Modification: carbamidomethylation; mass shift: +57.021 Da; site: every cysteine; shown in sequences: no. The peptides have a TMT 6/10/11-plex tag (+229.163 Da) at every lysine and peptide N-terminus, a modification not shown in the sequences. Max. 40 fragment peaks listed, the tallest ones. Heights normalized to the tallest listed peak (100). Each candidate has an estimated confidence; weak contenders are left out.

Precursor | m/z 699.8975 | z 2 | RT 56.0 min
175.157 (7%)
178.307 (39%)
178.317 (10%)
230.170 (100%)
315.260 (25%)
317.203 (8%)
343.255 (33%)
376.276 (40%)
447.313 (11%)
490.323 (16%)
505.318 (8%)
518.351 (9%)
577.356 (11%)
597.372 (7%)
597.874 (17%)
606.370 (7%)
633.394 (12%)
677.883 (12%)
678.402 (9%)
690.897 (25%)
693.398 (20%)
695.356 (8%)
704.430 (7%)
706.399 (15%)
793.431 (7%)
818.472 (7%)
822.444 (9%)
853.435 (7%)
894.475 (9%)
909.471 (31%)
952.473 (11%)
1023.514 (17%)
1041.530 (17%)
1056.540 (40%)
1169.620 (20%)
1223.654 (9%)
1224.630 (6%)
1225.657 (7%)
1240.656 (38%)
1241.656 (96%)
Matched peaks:
y(1) +K: 376.276
y(2) +E: 505.318
y(3) +T: 606.370
y(4) +S: 693.398
y(5) +E: 822.444
y(6) +S: 909.471
y(7) +F: 1056.540
b(1) +L: 343.255
b(2) +F: 490.323
b(3) +S: 577.356
b(4) +E: 706.399
b(5) +S: 793.431
b(6) +T: 894.475
b(7) +E: 1023.514
a(1): 315.260
a(4): 678.402
prec-H2O 2+: 690.897
intact tag: 230.170
Peptide matches:
1. LFSESTEK, 0.99
Modified residues: only the fixed ones | Bond coverage: 7 of 7 | Precursor neutral mass: 1397.780 Da | Order taken from the database: none

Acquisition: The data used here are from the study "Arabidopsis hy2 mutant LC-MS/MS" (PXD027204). The sample material stems from Arabidopsis thaliana. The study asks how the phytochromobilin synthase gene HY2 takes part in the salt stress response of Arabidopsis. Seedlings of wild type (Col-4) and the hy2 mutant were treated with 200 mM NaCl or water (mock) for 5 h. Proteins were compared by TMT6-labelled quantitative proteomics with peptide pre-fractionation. Experimental condition: strain: Col-4; material: seedlings; genotype: wild type; medium: half-strength Murashige and Skoog, 1% sucrose, agar; fraction: 5. The peptides come from proteins digested with trypsin. Peptides were fragmented with HCD and the spectra were recorded on Orbitrap Fusion Lumos.